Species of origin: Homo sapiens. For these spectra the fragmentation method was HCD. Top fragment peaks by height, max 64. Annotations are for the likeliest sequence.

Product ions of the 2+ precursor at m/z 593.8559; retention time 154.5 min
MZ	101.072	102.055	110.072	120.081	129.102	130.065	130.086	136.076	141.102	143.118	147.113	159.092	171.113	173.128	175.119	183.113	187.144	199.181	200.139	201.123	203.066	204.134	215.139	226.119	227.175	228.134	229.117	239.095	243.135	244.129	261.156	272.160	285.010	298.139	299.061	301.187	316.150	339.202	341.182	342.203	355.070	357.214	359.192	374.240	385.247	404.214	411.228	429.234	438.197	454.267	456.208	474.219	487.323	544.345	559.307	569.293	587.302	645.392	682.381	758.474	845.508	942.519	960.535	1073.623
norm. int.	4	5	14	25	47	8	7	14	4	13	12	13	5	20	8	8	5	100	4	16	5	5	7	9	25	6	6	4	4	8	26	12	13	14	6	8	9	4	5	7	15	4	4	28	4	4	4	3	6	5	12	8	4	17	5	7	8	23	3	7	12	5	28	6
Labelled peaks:
m/z 147.113: y1 +K
m/z 261.156: y2 +N
m/z 374.240: y3 +L
m/z 487.323: y4 +I
m/z 544.345: y5 +G
m/z 645.392: y6 +T
m/z 758.474: y7 +L
m/z 845.508: y8 +S
m/z 960.535: y9 +D
m/z 1073.623: y10 +L
m/z 227.175: b2 +LL
m/z 342.203: b3 +D
m/z 429.234: b4 +S
m/z 129.102: y1-H2O
m/z 130.086: y1-NH3
m/z 244.129: y2-NH3
m/z 357.214: y3-NH3
m/z 942.519: y9-H2O
m/z 411.228: b4-H2O
m/z 682.381: b7-H2O
m/z 199.181: a2
m/z 143.118: internal GI-CO
m/z 171.113: internal GI
m/z 173.128: internal SL-CO
m/z 183.113: internal SL-H2O
m/z 187.144: internal LT-CO
m/z 200.139: internal LN-CO
m/z 201.123: internal SL
m/z 203.066: internal DS
m/z 215.139: internal LT
m/z 228.134: internal LN
m/z 229.117: internal LD
m/z 272.160: internal LTG
m/z 298.139: internal LDS-H2O
m/z 316.150: internal LDS
m/z 359.192: internal SLTG
m/z 385.247: internal LTGI
Sequence: LLDSLTGILNK
How sure: 99%
Elemental formula: C53H95N13O17
Theoretical neutral mass: 1185.6969 Da
Cleavages seen: 10 of 10
Organism: Homo sapiens
Measured neutral mass: 1185.697 Da